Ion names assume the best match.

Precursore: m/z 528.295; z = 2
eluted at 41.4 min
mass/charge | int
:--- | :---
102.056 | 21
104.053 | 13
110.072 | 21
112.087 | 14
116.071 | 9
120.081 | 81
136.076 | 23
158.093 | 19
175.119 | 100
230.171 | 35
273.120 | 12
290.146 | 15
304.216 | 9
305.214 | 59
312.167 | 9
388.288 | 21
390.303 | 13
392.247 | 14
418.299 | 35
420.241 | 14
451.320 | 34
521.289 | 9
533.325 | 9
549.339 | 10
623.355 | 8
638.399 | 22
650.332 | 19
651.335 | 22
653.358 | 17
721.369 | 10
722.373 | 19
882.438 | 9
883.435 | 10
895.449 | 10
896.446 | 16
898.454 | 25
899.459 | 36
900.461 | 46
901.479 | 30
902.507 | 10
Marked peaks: y_1 = 175.119, F immonium = 120.081, tag ion = 305.214, y_1-NH3 = 158.093, b_4 = 653.358, y_2 = 290.146, b_1 = 392.247, R-NH3 immonium = 112.087, y_2-NH3 = 273.120
Ranking:
  [+304.2071]-SFGGLDR: 95%
Formula: C40[13C]7H75N11[15N]2O14
Theoretical neutral mass: 1054.5732 Da
Share of listed intensity explained: 36%
Backbone bonds with an ion: 4 of 6
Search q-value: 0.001
Residues whose order the peaks leave open: F2-G4

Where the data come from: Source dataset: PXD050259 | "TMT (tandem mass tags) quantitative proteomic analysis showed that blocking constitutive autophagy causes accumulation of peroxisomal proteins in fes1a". The sample was obtained from Arabidopsis thaliana. The sample: material: seedlings; medium: MS solid medium. For digestion, trypsin was used. Peptides were fragmented with HCD and the spectra were recorded on Q Exactive HF.